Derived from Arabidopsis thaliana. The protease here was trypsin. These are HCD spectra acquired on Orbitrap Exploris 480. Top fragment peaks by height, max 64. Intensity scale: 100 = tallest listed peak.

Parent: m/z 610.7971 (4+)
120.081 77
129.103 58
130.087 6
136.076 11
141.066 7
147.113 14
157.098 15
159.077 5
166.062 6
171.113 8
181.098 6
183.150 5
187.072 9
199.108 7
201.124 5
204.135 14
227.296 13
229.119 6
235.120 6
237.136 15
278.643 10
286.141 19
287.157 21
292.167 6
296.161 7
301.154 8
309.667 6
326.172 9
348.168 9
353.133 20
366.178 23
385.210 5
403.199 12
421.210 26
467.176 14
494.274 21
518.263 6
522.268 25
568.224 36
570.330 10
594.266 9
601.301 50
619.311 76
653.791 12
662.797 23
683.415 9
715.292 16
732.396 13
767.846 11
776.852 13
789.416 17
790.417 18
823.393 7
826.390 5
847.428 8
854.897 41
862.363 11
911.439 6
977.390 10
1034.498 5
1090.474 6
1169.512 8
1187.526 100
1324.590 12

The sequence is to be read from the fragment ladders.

Precursor at m/z 610.7971 and 4+, hence neutral mass 2439.159 Da.

y ladder from the C-terminus, baseline water + proton = 19.018:
y1 147.113: +128.095 = K
y2 204.135: +57.022 = G
y3 353.133: +148.998 = C(+45.99)
y4 467.176: +114.043 = N
y5 568.224: +101.048 = T
y6 715.292: +147.068 = F
y7 862.363: +147.071 = F
y8 977.390: +115.027 = D
y9 1090.474: +113.084 = L/I
y10 1187.526: +97.052 = P
y11 1324.590: +137.064 = H
The last y ion falls 1115.58 short of MH+, which corresponds to residues not identified by this step

b series from the N-terminal end, starting value H+ (1.007):
b2 292.167: +291.160 = a gap consistent with K + Y
b3 421.210: +129.043 = E
b4 518.263: +97.053 = P
b5 619.311: +101.048 = T
b6 732.396: +113.085 = L/I
b7 789.416: +57.020 = G

Between the cleavages of b 789.416 and y 1324.590, by the precursor mass: 327.17 = residues not identified by this step

These singly charged ions give only part of the sequence: <291.160>EPTLG<327.17>HPLDFFTNC[Methylthio]GK. Any L could be I.

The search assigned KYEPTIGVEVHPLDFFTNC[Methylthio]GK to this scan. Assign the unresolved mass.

291.160 Da is KY, whose residues add up to 291.158.
327.17 Da is VEV, whose residues add up to 327.179.
Peptide mass: 2439.160 Da (calculated).

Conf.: 0.99
Fragment annotation:
- 147.11: y1
- 204.14: y2
- 353.13: y3
- 467.18: y4
- 568.22: y5
- 715.29: y6
- 862.36: y7
- 977.39: y8
- 1090.47: y9
- 1187.53: y10
- 594.27: y10^2+
- 1324.59: y11
- 662.80: y11^2+
- 776.85: y13^2+
- 826.39: y14^2+
- 854.90: y15^2+
- 911.44: y16^2+
- 292.17: b2
- 421.21: b3
- 518.26: b4
- 619.31: b5
- 732.40: b6
- 789.42: b7
- 129.10: y1-H2O
- 130.09: y1-NH3
- 1169.51: y10-H2O
- 653.79: y11-H2O^2+
- 767.85: y13-H2O^2+
- 403.20: b3-H2O
- 601.30: b5-H2O
- 301.15: b5-H2O^2+
- 157.10: int GV
- 171.11: int IG
- 181.10: int PT-H2O
- 199.11: int PT
- 201.12: int VE-CO
- 229.12: int VE
- 235.12: int HP
- 237.14: int VH
- 286.14: int GVE
- 326.17: int PLD
- 348.17: int EVH-H2O
- 366.18: int EVH
- 385.21: int GVEV
- 120.08: immonium F
- 136.08: immonium Y